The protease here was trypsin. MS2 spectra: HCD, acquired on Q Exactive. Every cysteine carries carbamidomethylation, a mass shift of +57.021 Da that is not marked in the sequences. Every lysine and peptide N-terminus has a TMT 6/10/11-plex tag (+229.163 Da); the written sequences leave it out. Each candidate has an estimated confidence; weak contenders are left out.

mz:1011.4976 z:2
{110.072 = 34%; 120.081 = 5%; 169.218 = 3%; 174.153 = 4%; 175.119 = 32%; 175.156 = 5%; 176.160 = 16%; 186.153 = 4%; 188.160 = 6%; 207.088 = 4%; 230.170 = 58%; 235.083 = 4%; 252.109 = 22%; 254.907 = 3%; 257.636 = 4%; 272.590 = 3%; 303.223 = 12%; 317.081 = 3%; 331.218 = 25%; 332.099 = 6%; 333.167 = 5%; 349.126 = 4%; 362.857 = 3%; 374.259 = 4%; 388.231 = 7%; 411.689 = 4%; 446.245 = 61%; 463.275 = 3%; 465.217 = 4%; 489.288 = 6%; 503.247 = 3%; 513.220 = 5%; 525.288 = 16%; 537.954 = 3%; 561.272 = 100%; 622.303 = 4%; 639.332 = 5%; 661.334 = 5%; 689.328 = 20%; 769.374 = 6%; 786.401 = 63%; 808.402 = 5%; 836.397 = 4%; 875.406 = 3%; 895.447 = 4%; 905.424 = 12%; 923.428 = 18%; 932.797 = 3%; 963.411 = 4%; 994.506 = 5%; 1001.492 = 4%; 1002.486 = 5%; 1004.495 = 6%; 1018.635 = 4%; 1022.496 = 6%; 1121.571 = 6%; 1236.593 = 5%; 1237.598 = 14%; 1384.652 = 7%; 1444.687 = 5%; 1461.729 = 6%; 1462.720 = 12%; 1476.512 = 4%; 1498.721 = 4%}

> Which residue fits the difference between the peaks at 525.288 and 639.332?
The interval measures 114.044 and matches asparagine (N), residue mass 114.043.

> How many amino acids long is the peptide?
It contains 15 residues.

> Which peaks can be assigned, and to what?
175.119 y(1)+ | 388.231 y(3)+ | 525.288 y(4)+ | 639.332 y(5)+ | 786.401 y(6)+ | 1461.729 y(12)+ | 331.218 b(1)+ | 446.245 b(2)+ | 561.272 b(3)+ | 689.328 b(4)+ | 836.397 b(5)+ | 923.428 b(6)+ | 1022.496 b(7)+ | 1121.571 b(8)+ | 1236.593 b(9)+ | 622.303 y(5)-NH3+ | 769.374 y(6)-NH3+ | 1444.687 y(12)-NH3+ | 905.424 b(6)-H2O+ | 1004.495 b(7)-H2O+ | 303.223 a(1)+ | 661.334 a(4)+ | 808.402 a(5)+ | 994.506 a(7)+ | 1002.486 precursor-H2O++ | 252.109 internal-NH | 513.220 internal-FNHN | 110.072 imm(H) | 120.081 imm(F) | 230.170 whole tag

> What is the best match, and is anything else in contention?
TDDQFSVVDFNHNVR (prob. 0.99)

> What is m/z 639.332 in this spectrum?
At m/z 639.332: y(5)+, corresponding to the last 5 residues (NHNVR), charge 1+.

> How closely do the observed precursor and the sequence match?
Expected m/z 1011.4976; deviation 0.0 ppm.

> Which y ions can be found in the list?
y1, y3, y4, y5, y6 and y12.